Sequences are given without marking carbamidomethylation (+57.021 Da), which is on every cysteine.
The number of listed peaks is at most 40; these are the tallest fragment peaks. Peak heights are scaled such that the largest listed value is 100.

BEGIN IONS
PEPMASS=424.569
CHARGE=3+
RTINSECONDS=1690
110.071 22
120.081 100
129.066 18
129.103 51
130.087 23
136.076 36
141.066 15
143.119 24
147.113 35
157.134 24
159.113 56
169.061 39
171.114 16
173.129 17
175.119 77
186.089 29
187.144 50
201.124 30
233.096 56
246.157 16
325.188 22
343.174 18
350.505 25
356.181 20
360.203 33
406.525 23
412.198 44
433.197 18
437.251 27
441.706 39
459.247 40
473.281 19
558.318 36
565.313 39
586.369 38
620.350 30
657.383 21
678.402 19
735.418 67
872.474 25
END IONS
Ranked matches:
* GQTLSQVVFHR, 0.99
Mods: none
Formula: C56H90N18O16
Calculated monoisotopic mass: 1270.6782 Da
Matched intensity: 29%
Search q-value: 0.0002
Residues the ladder does not order: G1-Q2, T3-L4, S5-Q6, F9-H10
Peak identities: {"120.08": "imm(F)", "175.12": "y1+", "459.25": "y3+", "169.06": "b2-NH3+", "558.32": "y4+", "186.09": "b2+", "872.47": "y7+", "110.07": "imm(H)", "657.38": "y5+"}

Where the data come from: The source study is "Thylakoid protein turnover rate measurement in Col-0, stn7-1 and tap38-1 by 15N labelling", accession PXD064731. The biological source of the sample is Arabidopsis thaliana. The study asks how state transitions affect thylakoid protein turnover in Arabidopsis. In vivo 15N labelling was used to measure turnover rates in wild type Col-0 and in stn7-1 and tap38-1 knockout mutants, which are locked in State I and State II respectively. Only two wild-type runs, at labelling time points T0 and T1, are present here. Experimental condition: strain: Col-0; genotype: wild type; treatment: 15N metabolic labelling. Proteins were proteolysed with trypsin. Peptides were fragmented with HCD and the spectra were recorded on Orbitrap Exploris 240.